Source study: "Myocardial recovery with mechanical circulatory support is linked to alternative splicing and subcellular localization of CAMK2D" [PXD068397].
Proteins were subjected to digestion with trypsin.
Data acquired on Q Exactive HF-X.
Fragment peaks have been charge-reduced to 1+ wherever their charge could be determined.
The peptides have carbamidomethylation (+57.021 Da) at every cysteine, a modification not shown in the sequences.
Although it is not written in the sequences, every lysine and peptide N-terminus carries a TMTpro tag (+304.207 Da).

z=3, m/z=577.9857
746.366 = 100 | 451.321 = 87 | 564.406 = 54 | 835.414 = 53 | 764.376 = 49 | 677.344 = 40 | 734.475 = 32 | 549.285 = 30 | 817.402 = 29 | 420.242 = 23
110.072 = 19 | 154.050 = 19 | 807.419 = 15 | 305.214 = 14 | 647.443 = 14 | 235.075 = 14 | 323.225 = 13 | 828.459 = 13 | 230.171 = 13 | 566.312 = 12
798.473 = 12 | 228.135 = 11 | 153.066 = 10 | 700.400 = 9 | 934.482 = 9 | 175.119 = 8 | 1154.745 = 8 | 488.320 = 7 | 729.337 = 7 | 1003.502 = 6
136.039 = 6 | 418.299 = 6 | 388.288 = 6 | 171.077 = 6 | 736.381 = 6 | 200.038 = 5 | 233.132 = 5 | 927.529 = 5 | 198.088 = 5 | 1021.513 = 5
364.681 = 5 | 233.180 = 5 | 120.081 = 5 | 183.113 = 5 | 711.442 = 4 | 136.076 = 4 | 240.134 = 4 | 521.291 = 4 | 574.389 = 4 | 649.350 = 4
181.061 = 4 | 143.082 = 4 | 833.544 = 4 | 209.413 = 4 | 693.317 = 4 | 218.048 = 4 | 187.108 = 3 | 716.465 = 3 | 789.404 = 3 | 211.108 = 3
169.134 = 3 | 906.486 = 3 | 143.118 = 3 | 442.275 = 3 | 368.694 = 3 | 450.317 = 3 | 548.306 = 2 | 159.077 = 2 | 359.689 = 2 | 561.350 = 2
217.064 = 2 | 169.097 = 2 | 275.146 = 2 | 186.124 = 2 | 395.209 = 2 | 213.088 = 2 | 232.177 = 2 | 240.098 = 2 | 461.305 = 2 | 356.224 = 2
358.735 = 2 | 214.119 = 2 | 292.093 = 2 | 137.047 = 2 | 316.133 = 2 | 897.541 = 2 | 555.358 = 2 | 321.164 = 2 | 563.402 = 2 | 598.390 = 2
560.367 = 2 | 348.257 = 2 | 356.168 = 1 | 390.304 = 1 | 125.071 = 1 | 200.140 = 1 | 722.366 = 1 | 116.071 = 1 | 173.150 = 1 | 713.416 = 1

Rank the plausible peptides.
{"DEQSAVSM(ox)LK": "99%"}

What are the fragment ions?
y1 = 451.32, y2 = 564.41, y3 = 711.44, y3^2 = 356.22, y4 = 798.47, y5 = 897.54, b1 = 420.24, b2 = 549.29, b3 = 677.34, b4 = 764.38, b5 = 835.41, b6 = 934.48, b7 = 1021.51, y3-CH4SO = 647.44, y4-CH4SO = 734.48, y5-CH4SO = 833.54, b4-H2O = 746.37, b5-H2O = 817.40, b7-H2O = 1003.50, a2 = 521.29, a3 = 649.35, a4 = 736.38, a5 = 807.42, a6 = 906.49, internal SA = 159.08, internal VS-H2O = 169.10, internal VS = 187.11, internal SM(ox)-H2O = 217.06, internal SM(ox) = 235.08, cleaved tag = 305.21